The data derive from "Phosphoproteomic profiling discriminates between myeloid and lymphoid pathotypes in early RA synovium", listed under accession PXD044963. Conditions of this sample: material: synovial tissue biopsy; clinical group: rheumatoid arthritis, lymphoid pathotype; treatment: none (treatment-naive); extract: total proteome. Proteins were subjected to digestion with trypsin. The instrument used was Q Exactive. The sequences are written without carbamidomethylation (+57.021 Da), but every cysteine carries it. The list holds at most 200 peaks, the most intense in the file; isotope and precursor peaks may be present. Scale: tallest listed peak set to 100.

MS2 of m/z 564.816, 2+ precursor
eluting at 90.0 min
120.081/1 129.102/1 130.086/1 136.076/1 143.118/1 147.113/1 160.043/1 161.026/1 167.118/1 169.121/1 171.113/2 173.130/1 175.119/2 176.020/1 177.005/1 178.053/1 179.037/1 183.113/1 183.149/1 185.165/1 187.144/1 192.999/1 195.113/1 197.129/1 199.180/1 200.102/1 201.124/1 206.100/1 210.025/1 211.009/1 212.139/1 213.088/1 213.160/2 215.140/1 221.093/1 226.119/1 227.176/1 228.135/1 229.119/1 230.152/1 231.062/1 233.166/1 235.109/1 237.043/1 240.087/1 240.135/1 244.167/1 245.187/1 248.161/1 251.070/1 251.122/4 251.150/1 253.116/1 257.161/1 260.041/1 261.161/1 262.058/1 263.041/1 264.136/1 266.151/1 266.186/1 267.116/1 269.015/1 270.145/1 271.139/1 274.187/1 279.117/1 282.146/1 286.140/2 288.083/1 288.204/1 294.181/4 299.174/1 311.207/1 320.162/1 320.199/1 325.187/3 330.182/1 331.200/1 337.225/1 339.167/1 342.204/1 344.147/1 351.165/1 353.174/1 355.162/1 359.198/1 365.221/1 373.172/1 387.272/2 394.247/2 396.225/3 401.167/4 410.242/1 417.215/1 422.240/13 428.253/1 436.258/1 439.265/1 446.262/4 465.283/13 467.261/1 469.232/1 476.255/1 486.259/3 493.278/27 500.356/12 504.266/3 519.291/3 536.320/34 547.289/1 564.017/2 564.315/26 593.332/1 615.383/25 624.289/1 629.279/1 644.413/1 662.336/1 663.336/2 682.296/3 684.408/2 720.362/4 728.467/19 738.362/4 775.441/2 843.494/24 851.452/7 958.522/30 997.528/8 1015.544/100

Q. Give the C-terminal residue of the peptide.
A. That is arginine (R).

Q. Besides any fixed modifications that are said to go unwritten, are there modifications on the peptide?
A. No, none.

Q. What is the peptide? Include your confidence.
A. {"LGDDIDLIVR": 0.99}

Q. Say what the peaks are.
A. [(143.12, "a2"), (171.11, "b2"), (175.12, "y1"), (185.17, "internal IV-CO"), (199.18, "internal LI-CO"), (201.12, "internal DI-CO"), (213.16, "internal IV"), (227.18, "internal LI"), (229.12, "internal DI"), (231.06, "internal DD"), (257.16, "y2-NH3"), (274.19, "y2"), (286.14, "b3"), (288.08, "internal GDD"), (342.20, "internal IDL"), (344.15, "internal DDI"), (373.17, "a4"), (387.27, "y3"), (401.17, "b4"), (500.36, "y4"), (615.38, "y5"), (629.28, "b6"), (728.47, "y6"), (843.49, "y7"), (958.52, "y8"), (997.53, "y9-H2O"), (1015.54, "y9")]

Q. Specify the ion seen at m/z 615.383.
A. For m/z 615.383, the assignment is y5: the last 5 residues (DLIVR), charge 1+.

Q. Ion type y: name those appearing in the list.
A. y1, y2, y3, y4, y5, y6, y7, y8 and y9.

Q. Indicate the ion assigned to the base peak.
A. m/z 1015.544: y9, the last 9 residues (GDDIDLIVR), charge 1+.